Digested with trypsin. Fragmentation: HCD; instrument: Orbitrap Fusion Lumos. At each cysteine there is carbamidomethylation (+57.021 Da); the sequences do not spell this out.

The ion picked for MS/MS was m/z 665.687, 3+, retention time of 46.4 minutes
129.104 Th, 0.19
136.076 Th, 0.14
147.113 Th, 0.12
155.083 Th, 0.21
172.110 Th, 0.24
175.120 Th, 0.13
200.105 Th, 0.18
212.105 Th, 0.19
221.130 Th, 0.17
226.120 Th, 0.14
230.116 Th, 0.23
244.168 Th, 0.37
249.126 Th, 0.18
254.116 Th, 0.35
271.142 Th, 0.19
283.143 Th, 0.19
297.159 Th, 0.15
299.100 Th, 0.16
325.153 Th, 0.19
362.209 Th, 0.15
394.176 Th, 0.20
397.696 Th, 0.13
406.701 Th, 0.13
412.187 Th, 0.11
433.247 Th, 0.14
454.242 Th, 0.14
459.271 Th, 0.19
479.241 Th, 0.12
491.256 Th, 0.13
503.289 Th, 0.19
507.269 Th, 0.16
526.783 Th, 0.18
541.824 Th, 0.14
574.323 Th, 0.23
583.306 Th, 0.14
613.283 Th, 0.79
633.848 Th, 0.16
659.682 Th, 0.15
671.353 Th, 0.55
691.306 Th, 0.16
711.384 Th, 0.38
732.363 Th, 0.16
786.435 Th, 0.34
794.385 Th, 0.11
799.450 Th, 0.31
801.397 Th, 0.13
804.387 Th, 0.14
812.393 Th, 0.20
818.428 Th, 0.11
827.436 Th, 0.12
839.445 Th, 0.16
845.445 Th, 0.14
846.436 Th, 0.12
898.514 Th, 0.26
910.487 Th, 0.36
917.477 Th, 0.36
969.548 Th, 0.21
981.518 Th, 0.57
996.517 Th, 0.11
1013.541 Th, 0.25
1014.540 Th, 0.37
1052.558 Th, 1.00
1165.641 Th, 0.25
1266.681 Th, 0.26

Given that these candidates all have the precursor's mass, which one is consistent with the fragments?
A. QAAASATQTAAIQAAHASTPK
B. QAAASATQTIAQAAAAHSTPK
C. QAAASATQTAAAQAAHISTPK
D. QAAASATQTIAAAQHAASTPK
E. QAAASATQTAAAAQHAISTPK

Choice D (QAAASATQTIAAAQHAASTPK). b and y ions matched: 11 for A, 14 for B, 8 for C, 18 for D and 8 for E.

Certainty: very high
Interpreted peaks:
- y1, 147.113
- y2, 244.168
- y5, 503.289
- y6, 574.323
- y7, 711.384
- y8, 839.445
- y9, 910.487
- y10, 981.518
- y10++, 491.256
- y11, 1052.558
- y11++, 526.783
- y12, 1165.641
- y13, 1266.681
- y13++, 633.848
- y17++, 827.436
- b2, 200.105
- b3, 271.142
- b11, 1014.540
- y1-H2O, 129.104
- y17-H2O++, 818.428
- b3-NH3, 254.116
- b4-NH3, 325.153
- b5-NH3, 412.187
- b9-H2O, 812.393
- b11-H2O, 996.517
- a2, 172.110
- parent-H2O+++, 659.682
- TQ-H2O internal, 212.105
- TQ internal, 230.116